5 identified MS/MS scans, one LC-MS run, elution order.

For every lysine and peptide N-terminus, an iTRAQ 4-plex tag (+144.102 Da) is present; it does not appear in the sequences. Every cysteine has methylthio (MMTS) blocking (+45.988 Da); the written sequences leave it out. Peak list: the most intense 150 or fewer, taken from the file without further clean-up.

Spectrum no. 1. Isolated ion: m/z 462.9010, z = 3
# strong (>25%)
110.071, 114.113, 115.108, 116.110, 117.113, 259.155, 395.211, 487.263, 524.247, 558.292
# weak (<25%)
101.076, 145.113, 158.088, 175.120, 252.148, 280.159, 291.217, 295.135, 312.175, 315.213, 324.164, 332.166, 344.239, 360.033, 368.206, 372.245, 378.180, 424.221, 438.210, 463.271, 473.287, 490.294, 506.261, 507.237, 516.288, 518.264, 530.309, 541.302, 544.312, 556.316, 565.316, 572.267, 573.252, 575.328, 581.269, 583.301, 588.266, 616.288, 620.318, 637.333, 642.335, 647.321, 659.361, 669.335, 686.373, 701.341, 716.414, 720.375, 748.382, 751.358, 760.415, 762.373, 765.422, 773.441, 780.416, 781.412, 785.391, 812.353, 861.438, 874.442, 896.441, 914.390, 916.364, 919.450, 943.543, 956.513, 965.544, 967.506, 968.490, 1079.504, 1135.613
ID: NIDAQLEM[+15.9949]HR
Assignment confidence: very strong
Fragment assignments: 110.071 = imm(H); 114.113 = reporter ion; 115.108 = reporter ion; 116.110 = reporter ion; 117.113 = reporter ion; 175.120 = y1; 259.155 = b1; 312.175 = y2; 344.239 = a2; 487.263 = b3; 530.309 = a4; 558.292 = b4; 588.266 = y4; 669.335 = b5-NH3; 686.373 = b5; 701.341 = y5

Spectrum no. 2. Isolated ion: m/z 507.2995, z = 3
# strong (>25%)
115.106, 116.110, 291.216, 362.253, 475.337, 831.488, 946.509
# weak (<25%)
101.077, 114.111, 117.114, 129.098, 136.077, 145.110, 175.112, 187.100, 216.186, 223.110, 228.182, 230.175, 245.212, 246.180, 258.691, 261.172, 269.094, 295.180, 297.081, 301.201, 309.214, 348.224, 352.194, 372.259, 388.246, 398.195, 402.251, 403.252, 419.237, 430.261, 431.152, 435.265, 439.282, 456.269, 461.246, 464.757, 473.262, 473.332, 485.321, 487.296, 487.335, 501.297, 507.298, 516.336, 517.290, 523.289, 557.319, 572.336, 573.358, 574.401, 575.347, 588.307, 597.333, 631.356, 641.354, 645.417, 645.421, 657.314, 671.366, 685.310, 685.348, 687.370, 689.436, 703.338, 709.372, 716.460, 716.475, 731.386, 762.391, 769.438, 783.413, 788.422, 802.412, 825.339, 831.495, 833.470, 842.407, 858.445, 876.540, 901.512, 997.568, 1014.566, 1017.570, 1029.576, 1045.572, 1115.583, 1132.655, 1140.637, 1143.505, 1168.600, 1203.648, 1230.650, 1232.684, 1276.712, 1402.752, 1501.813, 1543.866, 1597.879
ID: VKEADDVLAK
Assignment confidence: very strong
Fragment assignments: 114.111 = reporter ion; 115.106 = reporter ion; 116.110 = reporter ion; 117.114 = reporter ion; 145.110 = intact tag; 216.186 = a1; 258.691 = b2++; 291.216 = y1; 362.253 = y2; 464.757 = b6-H2O++; 475.337 = y3; 501.297 = p-H2O+++; 523.289 = b7++; 574.401 = y4; 645.417 = b3; 689.436 = y5; 716.460 = b4; 831.488 = b5; 946.509 = b6; 1045.572 = b7; 1140.637 = b8-H2O; 1276.712 = y9

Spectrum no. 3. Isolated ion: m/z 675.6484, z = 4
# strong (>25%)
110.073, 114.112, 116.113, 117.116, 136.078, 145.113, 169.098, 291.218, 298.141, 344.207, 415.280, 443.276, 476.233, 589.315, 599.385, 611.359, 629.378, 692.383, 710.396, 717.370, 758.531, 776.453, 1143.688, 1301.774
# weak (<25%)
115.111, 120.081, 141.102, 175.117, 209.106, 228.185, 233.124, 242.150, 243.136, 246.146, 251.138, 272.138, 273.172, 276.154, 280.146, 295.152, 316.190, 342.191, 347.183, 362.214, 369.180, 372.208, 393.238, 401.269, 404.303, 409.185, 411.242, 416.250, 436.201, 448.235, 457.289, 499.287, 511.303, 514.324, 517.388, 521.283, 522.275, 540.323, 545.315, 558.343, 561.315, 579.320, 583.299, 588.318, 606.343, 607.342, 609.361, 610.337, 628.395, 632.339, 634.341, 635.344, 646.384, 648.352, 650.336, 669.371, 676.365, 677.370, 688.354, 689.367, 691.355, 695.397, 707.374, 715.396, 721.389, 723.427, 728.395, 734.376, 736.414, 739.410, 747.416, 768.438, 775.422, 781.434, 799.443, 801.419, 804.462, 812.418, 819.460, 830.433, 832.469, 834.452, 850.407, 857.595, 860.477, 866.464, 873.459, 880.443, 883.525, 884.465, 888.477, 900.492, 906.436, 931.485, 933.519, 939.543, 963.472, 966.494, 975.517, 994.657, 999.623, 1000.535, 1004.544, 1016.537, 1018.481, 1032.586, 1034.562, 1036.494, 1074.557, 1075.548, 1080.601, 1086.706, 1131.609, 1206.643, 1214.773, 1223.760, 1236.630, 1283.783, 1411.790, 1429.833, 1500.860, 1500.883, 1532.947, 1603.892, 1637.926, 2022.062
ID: QAVPSTAPAEAPVLTQHVLQLIK
Assignment confidence: very strong
Fragment assignments: 110.073 = imm(H); 114.112 = reporter ion; 115.111 = reporter ion; 116.113 = reporter ion; 117.116 = reporter ion; 273.172 = b1; 291.218 = y1; 298.141 = int(PAE); 344.207 = b2; 369.180 = int(APAE); 404.303 = y2; 415.280 = a3; 443.276 = b3; 517.388 = y3; 540.323 = b4; 609.361 = b5-H2O; 610.337 = b5-NH3; 710.396 = b6-H2O; 728.395 = b6; 758.531 = y5; 781.434 = b7-H2O; 799.443 = b7; 857.595 = y6; 994.657 = y7; 1223.760 = y9; 1532.947 = y12

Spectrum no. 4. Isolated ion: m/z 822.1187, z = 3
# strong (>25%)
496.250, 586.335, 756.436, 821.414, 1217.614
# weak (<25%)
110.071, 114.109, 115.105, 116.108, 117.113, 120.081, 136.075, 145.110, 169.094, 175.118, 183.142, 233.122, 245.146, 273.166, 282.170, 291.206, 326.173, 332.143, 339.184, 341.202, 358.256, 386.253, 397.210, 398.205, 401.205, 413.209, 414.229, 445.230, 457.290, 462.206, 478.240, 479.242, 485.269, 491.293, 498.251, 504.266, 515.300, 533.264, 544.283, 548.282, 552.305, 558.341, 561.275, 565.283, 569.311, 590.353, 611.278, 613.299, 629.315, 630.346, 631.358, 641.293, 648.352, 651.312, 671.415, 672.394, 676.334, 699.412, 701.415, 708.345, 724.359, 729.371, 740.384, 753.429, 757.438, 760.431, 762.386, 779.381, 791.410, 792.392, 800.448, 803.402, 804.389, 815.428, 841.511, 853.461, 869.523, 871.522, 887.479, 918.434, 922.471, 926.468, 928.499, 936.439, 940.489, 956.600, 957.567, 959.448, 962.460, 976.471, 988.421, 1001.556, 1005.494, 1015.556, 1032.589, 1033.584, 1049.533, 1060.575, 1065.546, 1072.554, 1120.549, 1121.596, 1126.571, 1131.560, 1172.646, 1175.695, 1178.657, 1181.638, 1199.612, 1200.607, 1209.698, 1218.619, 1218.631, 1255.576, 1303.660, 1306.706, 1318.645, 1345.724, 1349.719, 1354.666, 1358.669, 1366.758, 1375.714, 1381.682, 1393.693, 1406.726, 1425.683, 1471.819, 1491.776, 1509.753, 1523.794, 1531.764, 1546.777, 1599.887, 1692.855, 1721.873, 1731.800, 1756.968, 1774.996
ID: FADYVLSWEPGVPVAVVEAK
Assignment confidence: strong
Fragment assignments: 114.109 = reporter ion; 115.105 = reporter ion; 116.108 = reporter ion; 117.113 = reporter ion; 120.081 = imm(F); 136.075 = imm(Y); 145.110 = intact tag; 478.240 = b3; 491.293 = y3; 590.353 = y4; 641.293 = b4; 671.415 = y5-H2O; 672.394 = y5-NH3; 740.384 = b5; 841.511 = y7-H2O; 853.461 = b6; 922.471 = b7-H2O; 940.489 = b7; 956.600 = y8; 1126.571 = b8

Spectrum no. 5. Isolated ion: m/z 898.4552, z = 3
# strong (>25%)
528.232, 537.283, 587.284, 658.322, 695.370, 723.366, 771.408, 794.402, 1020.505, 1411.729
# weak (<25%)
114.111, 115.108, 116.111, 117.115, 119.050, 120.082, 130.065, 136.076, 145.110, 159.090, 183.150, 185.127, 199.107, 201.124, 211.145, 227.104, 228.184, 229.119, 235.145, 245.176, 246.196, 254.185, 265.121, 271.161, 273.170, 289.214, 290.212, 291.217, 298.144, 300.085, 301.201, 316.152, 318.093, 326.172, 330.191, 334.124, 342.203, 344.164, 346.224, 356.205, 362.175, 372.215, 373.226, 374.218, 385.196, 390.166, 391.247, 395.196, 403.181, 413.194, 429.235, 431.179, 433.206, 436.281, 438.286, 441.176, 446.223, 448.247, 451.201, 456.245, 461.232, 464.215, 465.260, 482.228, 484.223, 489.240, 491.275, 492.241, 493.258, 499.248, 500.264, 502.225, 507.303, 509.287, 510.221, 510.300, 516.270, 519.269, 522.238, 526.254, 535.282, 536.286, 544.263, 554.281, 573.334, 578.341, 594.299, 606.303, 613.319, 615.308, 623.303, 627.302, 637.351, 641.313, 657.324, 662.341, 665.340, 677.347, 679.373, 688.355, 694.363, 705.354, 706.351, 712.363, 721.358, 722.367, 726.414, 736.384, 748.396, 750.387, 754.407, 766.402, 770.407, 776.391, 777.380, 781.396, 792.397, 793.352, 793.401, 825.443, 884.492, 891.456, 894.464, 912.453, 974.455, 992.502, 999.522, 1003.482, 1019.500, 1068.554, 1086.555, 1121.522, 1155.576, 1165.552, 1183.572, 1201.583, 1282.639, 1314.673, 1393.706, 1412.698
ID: QTYWAPEYVPLDSDILACFK
Assignment confidence: very strong
Fragment assignments: 114.111 = reporter ion; 115.108 = reporter ion; 116.111 = reporter ion; 117.115 = reporter ion; 120.082 = imm(F); 136.076 = imm(Y); 145.110 = intact tag; 183.150 = int(PL-CO); 199.107 = int(PE-CO); 201.124 = int(LD-CO); 211.145 = int(PL); 227.104 = int(PE); 229.119 = int(LD); 245.176 = a1; 265.121 = int(TY); 273.170 = b1; 291.217 = y1; 298.144 = int(APE); 300.085 = int(DSD-H2O); 316.152 = int(LDS); 318.093 = int(DSD); 326.172 = int(PLD); 342.203 = int(DIL); 346.224 = a2; 356.205 = b2-H2O; 374.218 = b2; 390.166 = int(PEY); 429.235 = int(SDIL); 431.179 = int(LDSD); 438.286 = y2; 451.201 = int(TYW); 484.223 = int(WAPE); 489.240 = int(PEYV); 500.264 = y7++; 509.287 = a3; 519.269 = b3-H2O; 522.238 = int(TYWA); 528.232 = int(PLDSD); 537.283 = b3; 587.284 = y3; 658.322 = y4; 695.370 = a4; 705.354 = b4-H2O; 723.366 = b4; 766.402 = a5; 771.408 = y5; 776.391 = b5-H2O; 777.380 = b5-NH3; 794.402 = b5; 884.492 = y6; 891.456 = b6; 992.502 = a7; 999.522 = y7; 1020.505 = b7; 1086.555 = y8; 1155.576 = a8; 1165.552 = b8-H2O; 1183.572 = b8; 1201.583 = y9; 1282.639 = b9; 1314.673 = y10; 1393.706 = y11-H2O; 1411.729 = y11

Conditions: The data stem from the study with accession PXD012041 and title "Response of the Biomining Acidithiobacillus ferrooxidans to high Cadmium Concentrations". Taxon: Acidithiobacillus ferrooxidans ATCC 53993. Conditions of this sample: strain: ATCC 53993; material: cells; itraq mix: control (114), adapted to 100 mM CdSO4 (115), 60 min shock in 75 mM CdSO4 (116). Digested with trypsin. The instrument was TripleTOF 5600.